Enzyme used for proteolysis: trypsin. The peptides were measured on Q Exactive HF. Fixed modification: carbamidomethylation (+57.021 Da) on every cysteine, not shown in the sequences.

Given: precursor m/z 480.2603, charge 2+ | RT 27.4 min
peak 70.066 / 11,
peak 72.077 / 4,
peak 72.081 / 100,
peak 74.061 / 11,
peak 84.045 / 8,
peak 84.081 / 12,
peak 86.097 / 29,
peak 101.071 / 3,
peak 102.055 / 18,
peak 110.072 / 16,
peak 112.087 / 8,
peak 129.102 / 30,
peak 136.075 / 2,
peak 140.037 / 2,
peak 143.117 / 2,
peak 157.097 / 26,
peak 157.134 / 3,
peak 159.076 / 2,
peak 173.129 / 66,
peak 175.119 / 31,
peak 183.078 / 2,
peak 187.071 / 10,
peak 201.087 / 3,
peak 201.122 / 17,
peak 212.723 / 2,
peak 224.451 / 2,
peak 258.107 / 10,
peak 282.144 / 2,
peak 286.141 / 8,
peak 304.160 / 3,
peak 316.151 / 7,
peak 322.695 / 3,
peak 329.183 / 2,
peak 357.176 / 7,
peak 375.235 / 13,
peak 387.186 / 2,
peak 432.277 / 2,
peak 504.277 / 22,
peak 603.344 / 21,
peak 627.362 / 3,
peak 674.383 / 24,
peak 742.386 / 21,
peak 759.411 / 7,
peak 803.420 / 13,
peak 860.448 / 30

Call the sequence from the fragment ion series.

The precursor ion (m/z 480.2603, charge 2+) has a neutral mass of 958.506 Da.

y ions in order from the C-terminus, measured from water plus a proton (19.018):
y1 175.119: +156.101 = R
y3 375.235: +200.116 = possibly L/I + S, or T + V (order not shown)
y4 504.277: +129.042 = E
y5 603.344: +99.067 = V
y6 674.383: +71.039 = A
y7 803.420: +129.037 = E
y8 860.448: +57.028 = G
Beyond the last y ion, up to the whole peptide (MH+): 99.07 = V

The b ions, taken from the N-terminus, build up from a proton (1.007):
b? 157.097: +156.090 = possibly R, or G + V (order not shown)
b? 286.141: +129.044 = E
b? 357.176: +71.035 = A

Combined: VGEAVE[200.116 Da]R. These steps give only the mass of each gap.

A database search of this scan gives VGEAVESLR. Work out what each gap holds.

SL accounts for the 200.116 gap (calc. 200.116).
The peptide's calculated mass is 958.508 Da.

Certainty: very high, 99%
What each peak is: 175.119 -> y1 | 375.235 -> y3 | 504.277 -> y4 | 603.344 -> y5 | 674.383 -> y6 | 803.420 -> y7 | 860.448 -> y8 | 157.097 -> b2 | 286.141 -> b3 | 357.176 -> b4 | 329.183 -> y6-NH3++ | 129.102 -> a2 | 159.076 -> internal GE-CO | 173.129 -> internal SL-CO | 183.078 -> internal EA-H2O | 187.071 -> internal GE | 201.087 -> internal EA | 201.122 -> internal SL | 258.107 -> internal GEA | 316.151 -> internal VES | 387.186 -> internal AVES | 72.081 -> immonium V | 84.045 -> immonium E-H2O | 86.097 -> immonium L/I | 102.055 -> immonium E | 112.087 -> immonium R-NH3